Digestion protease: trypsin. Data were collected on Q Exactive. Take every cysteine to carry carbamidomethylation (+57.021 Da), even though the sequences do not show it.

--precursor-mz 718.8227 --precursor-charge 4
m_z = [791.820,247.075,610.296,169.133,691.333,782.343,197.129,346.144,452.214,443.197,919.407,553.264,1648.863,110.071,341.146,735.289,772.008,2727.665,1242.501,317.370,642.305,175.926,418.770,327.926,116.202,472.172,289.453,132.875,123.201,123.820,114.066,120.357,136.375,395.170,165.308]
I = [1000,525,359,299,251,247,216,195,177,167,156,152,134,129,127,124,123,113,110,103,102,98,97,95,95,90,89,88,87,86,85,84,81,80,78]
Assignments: 610.296 y5, 782.343 y7, 919.407 y8, 1242.501 y10, 791.820 y13^2, 247.075 b2, 346.144 b3, 443.197 b4, 169.133 int(VP-CO), 197.129 int(VP), 341.146 int(PQD), 452.214 int(PPEQ), 553.264 int(PPEQT), 110.071 imm H
Assignment: MDVPVPPEQTPVPQDCYHGN[+0.9840]GQSYR
ID confidence: 90%
Could also be: nothing close
Modified residues: deamidation on N20 | Elemental formula: C123H182N34O42S2 | Calculated mass: 2871.2592 Da | Mass error: +0.9 ppm | Intensity explained: 64% | Bond coverage: 8 of 24 | Order not shown by the fragments: M1-D2, V5-V12, P13-D15, C16-Y17, G19-N20, G21-R25